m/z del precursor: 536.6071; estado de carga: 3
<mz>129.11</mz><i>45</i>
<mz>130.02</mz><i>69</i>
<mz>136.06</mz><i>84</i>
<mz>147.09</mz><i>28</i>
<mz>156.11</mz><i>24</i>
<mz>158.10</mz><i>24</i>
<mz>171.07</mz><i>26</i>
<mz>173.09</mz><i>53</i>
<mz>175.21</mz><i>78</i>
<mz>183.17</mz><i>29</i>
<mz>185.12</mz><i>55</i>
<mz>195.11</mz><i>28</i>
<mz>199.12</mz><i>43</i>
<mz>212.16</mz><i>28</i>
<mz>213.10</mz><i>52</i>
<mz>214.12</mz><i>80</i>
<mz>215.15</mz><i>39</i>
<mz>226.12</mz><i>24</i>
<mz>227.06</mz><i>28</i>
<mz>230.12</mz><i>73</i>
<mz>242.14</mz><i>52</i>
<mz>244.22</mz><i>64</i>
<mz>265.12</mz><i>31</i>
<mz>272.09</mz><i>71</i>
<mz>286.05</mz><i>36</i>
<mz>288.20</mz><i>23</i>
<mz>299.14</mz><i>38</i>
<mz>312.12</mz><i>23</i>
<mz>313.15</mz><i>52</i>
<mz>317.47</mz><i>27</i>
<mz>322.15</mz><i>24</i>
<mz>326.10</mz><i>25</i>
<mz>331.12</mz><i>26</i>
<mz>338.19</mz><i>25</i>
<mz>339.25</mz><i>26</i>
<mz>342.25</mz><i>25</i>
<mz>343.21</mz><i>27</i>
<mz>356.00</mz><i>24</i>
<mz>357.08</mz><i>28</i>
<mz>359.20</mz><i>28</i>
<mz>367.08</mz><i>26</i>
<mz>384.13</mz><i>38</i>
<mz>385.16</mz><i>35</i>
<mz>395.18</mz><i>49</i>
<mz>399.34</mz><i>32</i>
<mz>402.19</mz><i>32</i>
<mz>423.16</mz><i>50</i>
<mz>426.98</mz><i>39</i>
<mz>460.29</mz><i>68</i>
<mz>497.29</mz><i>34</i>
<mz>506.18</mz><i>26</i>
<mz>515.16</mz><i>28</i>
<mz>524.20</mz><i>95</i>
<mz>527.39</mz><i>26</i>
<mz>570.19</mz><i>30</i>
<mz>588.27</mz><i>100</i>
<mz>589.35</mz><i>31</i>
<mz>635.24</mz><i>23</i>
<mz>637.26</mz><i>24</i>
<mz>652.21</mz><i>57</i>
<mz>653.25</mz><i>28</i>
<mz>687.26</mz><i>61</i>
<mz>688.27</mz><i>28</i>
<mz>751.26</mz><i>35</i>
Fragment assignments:
y1-NH3: 158.10
y1: 175.21
y3²⁺ or b2-H2O: 212.16
b2: 230.12
y2: 322.15
b3: 331.12
b4: 402.19
y3: 423.16
y4-H2O: 506.18
b5: 515.16
y4: 524.20
y5: 652.21
y5 M+1: 653.25
y6: 751.26
Peptide candidates:
1. DNTALLTQVQTTM(+15.99)R - confident, 99%
Formula: C65H114N20O25S; Monoisotopic mass: 1606.7985 Da; Precursor error: +0.6 ppm; Matched intensity: 23%; Bond coverage: 10 of 13; Source protein: Dynactin subunit 2 (Dctn2, Q99KJ8); Residues: 367-380; Species: Mus musculus; Order not fixed by the main ion series: D1-N2, L6-Q8

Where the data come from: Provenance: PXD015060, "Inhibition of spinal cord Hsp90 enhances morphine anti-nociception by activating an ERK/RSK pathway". The sample under study is from Mus musculus. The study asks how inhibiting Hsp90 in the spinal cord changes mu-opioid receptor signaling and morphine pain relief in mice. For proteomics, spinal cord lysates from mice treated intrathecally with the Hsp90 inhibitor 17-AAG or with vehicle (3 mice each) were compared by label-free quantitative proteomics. Recorded for this sample: material: spinal cord lysate; extract: SDS-PAGE gel slice, in-gel trypsin digest. Acquisition was done on Orbitrap Fusion Lumos. Low-resolution MS/MS; allow 0.5 m/z on fragment masses.